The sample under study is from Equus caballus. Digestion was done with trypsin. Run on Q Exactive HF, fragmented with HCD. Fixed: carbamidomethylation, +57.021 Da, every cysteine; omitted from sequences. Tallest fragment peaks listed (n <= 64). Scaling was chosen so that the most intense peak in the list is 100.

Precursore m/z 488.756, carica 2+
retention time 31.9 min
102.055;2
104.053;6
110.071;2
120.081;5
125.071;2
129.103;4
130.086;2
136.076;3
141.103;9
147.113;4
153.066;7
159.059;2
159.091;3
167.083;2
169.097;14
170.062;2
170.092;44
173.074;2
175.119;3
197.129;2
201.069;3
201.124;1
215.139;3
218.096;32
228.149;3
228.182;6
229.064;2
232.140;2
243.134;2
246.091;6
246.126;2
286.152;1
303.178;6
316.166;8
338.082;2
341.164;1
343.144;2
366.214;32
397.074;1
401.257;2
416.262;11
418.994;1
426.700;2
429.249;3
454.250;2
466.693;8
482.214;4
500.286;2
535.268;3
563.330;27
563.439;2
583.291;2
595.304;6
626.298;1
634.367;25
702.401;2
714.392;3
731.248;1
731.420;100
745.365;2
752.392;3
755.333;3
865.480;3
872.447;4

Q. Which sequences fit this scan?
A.
1. NMPAFLAGR 0.99

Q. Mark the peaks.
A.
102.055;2 [?]
104.053;6 [imm. M]
110.071;2 [?]
120.081;5 [imm. F]
125.071;2 [?]
129.103;4 [?]
130.086;2 [?]
136.076;3 [?]
141.103;9 [PA-CO internal]
147.113;4 [?]
153.066;7 [?]
159.059;2 [?]
159.091;3 [?]
167.083;2 [?]
169.097;14 [PA internal]
170.062;2 [?]
170.092;44 [?]
173.074;2 [?]
175.119;3 [y1]
197.129;2 [?]
201.069;3 [?]
201.124;1 [?]
215.139;3 [?]
218.096;32 [a2]
228.149;3 [?]
228.182;6 [?]
229.064;2 [b2-NH3]
232.140;2 [y2]
243.134;2 [?]
246.091;6 [b2]
246.126;2 [?]
286.152;1 [y3-NH3]
303.178;6 [y3]
316.166;8 [PAF internal]
338.082;2 [?]
341.164;1 [?]
343.144;2 [b3]
366.214;32 [y7 2+]
397.074;1 [?]
401.257;2 [?]
416.262;11 [y4]
418.994;1 [?]
426.700;2 [?]
429.249;3 [PAFL internal]
454.250;2 [?]
466.693;8 [?]
482.214;4 [?]
500.286;2 [PAFLA internal]
535.268;3 [?]
563.330;27 [y5]
563.439;2 [?]
583.291;2 [?]
595.304;6 [?]
626.298;1 [?]
634.367;25 [y6]
702.401;2 [?]
714.392;3 [y7-NH3]
731.248;1 [?]
731.420;100 [y7]
745.365;2 [b7]
752.392;3 [?]
755.333;3 [?]
865.480;3 [?]
872.447;4 [?]

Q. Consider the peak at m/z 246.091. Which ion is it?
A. The ion at m/z 246.091 is b2, corresponding to the first 2 residues (NM), charge 1+.

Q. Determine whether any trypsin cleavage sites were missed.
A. No site was missed.

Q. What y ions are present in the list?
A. y1, y2, y3, y4, y5, y6 and y7.

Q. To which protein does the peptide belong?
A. Annexin (ANXA3, A0A9L0RNG0), residues 249 to 257; it is shared, with other genes numbering 1.